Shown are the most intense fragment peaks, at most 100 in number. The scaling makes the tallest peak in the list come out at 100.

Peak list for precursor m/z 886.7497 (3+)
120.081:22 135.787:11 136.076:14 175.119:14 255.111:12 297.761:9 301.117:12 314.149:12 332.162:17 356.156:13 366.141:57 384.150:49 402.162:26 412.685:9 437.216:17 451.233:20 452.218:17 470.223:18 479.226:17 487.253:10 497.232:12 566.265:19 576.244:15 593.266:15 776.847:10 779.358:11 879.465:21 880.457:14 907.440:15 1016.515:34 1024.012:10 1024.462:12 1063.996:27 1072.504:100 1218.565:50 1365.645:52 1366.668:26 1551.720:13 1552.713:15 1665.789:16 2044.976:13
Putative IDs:
- EGNTIPSFFNWFSDHSLLEFDR	99%
Modifications: none
Error: +3.2 ppm
Bond coverage: 12 of 21
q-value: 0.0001
Matched peaks:
1072.504: y17++
1365.645: y11
1218.565: y10
384.150: b4-H2O
1016.515: y8
1063.996: y17-NH3++
402.162: b4
120.081: F immonium
879.465: y7
566.265: y4
437.216: y3
332.162: internal-PSF
1665.789: y13
1552.713: y12 M+1
175.119: y1
1551.720: y12
301.117: b3
497.232: b5-H2O
314.149: internal-PSF-H2O
779.358: internal-PSFFNW

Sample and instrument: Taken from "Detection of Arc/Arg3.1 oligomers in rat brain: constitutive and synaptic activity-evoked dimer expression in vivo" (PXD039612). The sample was prepared from Rattus norvegicus. The protein sample was treated with trypsin for digestion. Which instrument and fragmentation? Orbitrap Exploris 480 and HCD.